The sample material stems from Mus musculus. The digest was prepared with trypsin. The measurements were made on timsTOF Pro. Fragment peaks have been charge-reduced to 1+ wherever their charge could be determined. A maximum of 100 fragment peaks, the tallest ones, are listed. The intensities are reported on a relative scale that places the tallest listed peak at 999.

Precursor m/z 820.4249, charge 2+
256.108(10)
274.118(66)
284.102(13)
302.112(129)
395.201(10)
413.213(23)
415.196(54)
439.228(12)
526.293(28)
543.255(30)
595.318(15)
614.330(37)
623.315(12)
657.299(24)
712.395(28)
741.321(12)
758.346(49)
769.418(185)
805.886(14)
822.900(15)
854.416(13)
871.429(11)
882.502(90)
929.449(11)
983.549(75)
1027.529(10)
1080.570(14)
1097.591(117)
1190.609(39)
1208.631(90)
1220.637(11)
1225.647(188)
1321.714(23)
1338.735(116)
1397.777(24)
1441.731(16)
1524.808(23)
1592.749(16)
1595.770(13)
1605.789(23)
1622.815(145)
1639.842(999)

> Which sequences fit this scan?
DWIQNTLGVSLEHK
Confidence in the match: secure, 99%

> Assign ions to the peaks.
1639.842 is prec, 1225.647 is y11, 769.418 is y7, 302.112 is b2, 1097.591 is y10, 1338.735 is y12, 882.502 is y8, 1208.631 is y11-NH3, 983.549 is y9, 274.118 is a2, 415.196 is b3, 758.346 is b6, 543.255 is b4, 712.395 is y6, 526.293 is y4, 657.299 is b5, 413.213 is y3, 1321.714 is y12-NH3, 1524.808 is y13, 595.318 is y5-H2O, 1080.570 is y10-NH3, 284.102 is b2-H2O, 741.321 is b6-NH3, 871.429 is b7, 395.201 is y3-H2O

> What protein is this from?
Alkyldihydroxyacetonephosphate synthase, peroxisomal (Agps, Q8C0I1), residues 117 to 130.

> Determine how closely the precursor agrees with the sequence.
Expected m/z 820.4256; deviation -0.8 ppm.

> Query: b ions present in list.
b2, b3, b4, b5, b6 and b7.

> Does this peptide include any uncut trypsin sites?
It has none.